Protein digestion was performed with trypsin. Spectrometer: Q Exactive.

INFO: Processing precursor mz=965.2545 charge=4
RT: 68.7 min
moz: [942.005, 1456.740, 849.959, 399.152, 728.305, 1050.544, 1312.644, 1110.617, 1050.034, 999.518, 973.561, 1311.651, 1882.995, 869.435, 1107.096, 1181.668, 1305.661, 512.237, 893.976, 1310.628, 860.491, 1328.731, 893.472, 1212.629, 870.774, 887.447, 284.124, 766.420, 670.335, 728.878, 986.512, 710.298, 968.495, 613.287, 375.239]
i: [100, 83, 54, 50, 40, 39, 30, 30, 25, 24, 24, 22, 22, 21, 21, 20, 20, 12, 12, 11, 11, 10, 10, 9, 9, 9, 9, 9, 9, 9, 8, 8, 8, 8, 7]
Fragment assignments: 375.239 -> y3 | 860.491 -> y8 | 973.561 -> y9 | 1110.617 -> y10 | 1181.668 -> y11 | 1328.731 -> y12 | 849.959 -> y16^2 | 893.472 -> y17^2 | 1882.995 -> y18 | 942.005 -> y18^2 | 999.518 -> y19^2 | 1050.034 -> y20^2 | 1305.661 -> y25^2 | 870.774 -> y25^3 | 887.447 -> b9 | 986.512 -> b10 | 1212.629 -> y23-H2O^2 | 670.335 -> b7-H2O | 869.435 -> b9-H2O | 968.495 -> b10-H2O | 284.124 -> PAD internal | 399.152 -> PADD internal | 512.237 -> PADDL internal | 613.287 -> PADDLT internal | 893.976 -> y17^2 iso1 | 1050.544 -> y20^2 iso1
Proposed sequence: EGSITSIQAVYVPADDLTDPSPATTFAHLDATVVLSR (90%)
Modifications: none
Elemental formula: C170H269N43O59
Calculated monoisotopic mass: 3856.9371 Da
Error: +13.4 ppm
Explained intensity: 71%
Measured neutral mass: 3856.989 Da
Residues whose order the peaks leave open: E1-A9, Y11-V12, P13-L17, P22-T25, D30-V34, L35-R37